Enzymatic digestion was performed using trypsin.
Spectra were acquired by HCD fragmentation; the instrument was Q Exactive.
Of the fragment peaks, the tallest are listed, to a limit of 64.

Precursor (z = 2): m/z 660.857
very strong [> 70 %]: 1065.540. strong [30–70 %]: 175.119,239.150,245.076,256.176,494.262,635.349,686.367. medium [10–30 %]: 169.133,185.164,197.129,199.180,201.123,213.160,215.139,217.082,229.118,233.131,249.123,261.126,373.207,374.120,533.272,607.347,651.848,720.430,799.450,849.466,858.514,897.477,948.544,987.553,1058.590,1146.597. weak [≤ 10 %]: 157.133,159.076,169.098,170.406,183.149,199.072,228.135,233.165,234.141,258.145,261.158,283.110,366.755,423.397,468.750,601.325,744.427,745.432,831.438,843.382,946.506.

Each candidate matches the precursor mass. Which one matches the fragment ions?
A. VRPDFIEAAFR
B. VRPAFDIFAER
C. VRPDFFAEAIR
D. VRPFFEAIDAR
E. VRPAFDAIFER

Answer: B
Compare the matched b and y ions: 5 for A, 9 for B, 5 for C, 5 for D and 7 for E.

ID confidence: high, 99%
Fragment assignments:
y1	175.119
b2-NH3	239.150
b2	256.176
y9++	533.272
y5	635.349
precursor-H2O++	651.848
b6	686.367
b7	799.450
b8	946.506
y9	1065.540
b10	1146.597